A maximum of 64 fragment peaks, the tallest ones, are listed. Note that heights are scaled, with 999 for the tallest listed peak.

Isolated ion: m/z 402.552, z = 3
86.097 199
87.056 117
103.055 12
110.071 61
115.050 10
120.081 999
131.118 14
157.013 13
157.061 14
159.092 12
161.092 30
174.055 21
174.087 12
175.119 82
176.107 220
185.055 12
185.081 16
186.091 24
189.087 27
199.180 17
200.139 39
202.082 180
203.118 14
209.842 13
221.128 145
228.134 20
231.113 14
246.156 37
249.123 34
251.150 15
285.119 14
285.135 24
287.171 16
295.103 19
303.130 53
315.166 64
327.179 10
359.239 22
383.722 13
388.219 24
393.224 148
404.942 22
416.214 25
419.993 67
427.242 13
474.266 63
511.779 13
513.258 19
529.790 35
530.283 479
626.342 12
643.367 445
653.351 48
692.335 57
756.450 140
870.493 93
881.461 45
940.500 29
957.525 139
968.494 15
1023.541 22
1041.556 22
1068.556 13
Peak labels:
  86.097 L/I immonium
  87.056 N immonium
  110.071 H immonium
  120.081 F immonium
  161.092 int TS-CO
  174.087 int SN-CO
  175.119 y1+
  189.087 int TS
  200.139 int NI-CO
  202.082 int SN
  221.128 a2+
  228.134 int NI
  231.113 b2-H2O+
  246.156 y2+
  249.123 b2+
  251.150 int LH
  285.119 int TSN-H2O
  285.135 int HF
  303.130 int TSN
  315.166 int SNI
  393.224 y3+
  416.214 int TSNI
  427.242 y7-NH3++
  513.258 y4-NH3+
  529.790 y9++
  530.283 y4+
  626.342 y5-NH3+
  643.367 y5+
  756.450 y6+
  870.493 y7+
  940.500 y8-NH3+
  957.525 y8+
  1041.556 y9-NH3+
Peptide: FTSNILHFAR
Confidence in the match: 0.99
Mods: none
Molecular formula: C56H84N16O14
Monoisotopic mass: 1204.6353 Da
Intensity explained: 81%
Taxon: Candidatus Nitrosocaldus

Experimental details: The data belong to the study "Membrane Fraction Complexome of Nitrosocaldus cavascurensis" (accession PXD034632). Organism(s): Candidatus Nitrosocaldus cavascurensis. The study investigates the subunit composition of the archaeal ammonia monooxygenase (AMO) complex using blue-native PAGE complexome profiling of membrane protein complexes. This dataset covers the thermophilic ammonia-oxidizing archaeon Nitrosocaldus cavascurensis, grown as a bioreactor batch culture; selected gel bands from one membrane preparation were analysed by mass spectrometry. Sample conditions: material: cell membrane fraction; medium: freshwater medium with 1 mM ammonium chloride and 1 mM pyruvate; setting: bioreactor batch culture at 68 °C, pH 7.0; extract: n-dodecyl-beta-D-maltoside solubilized membrane proteins, blue-native PAGE gel bands. Peptides were produced with trypsin as the protease. MS instrument: Q Exactive HF. Processing: isotope clusters collapsed and converted to charge 1; other peaks left as measured.